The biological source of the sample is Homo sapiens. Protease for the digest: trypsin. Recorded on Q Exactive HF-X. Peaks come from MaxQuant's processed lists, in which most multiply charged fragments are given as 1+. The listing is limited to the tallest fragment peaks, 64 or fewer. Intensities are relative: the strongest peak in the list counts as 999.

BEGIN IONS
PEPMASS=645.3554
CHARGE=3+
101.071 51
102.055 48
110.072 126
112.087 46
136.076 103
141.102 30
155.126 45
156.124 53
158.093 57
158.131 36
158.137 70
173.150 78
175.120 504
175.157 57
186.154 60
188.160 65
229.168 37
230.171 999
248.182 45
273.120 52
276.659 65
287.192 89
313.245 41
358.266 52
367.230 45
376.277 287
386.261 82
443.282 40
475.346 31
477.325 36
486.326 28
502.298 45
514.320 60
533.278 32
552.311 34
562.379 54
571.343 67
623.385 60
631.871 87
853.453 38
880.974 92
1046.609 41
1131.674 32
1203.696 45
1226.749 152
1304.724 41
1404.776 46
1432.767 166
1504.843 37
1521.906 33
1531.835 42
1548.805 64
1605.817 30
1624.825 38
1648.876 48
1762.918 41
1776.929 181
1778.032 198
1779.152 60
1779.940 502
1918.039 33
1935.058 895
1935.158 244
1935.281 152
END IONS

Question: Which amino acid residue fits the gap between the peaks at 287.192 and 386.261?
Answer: The residue mass of valine (V) is 99.068, which matches the gap of 99.069.

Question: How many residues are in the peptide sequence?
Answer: Number of residues: 14.

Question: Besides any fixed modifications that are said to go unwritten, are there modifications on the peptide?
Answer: Yes, list a TMT 6/10/11-plex tag on the N-terminus, carbamidomethylation on C6 and a TMT 6/10/11-plex tag on K9.

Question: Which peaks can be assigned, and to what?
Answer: y1 (175.12), y4 (502.30), y8 (1203.70), y12 (1548.81), b1 (287.19), b2 (386.26), b3 (443.28), b4 (514.32), b5 (571.34), b10 (1432.77), b11 (1531.84), y1-NH3 (158.09), y2-NH3 (273.12), a2 (358.27), a4 (486.33), a10 (1404.78), immonium E (102.06), immonium R-NH3 (112.09), whole tag (230.17)

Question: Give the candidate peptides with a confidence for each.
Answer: (+229.16)-GVGAGC(+57.02)NTK(+229.16)EVIDR
Probability: 99%

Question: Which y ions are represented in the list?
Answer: y1, y4, y8 and y12.

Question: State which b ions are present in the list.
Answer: b1, b2, b3, b4, b5, b10 and b11.

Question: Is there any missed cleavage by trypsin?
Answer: The chain stayed uncut after K9, which makes 1.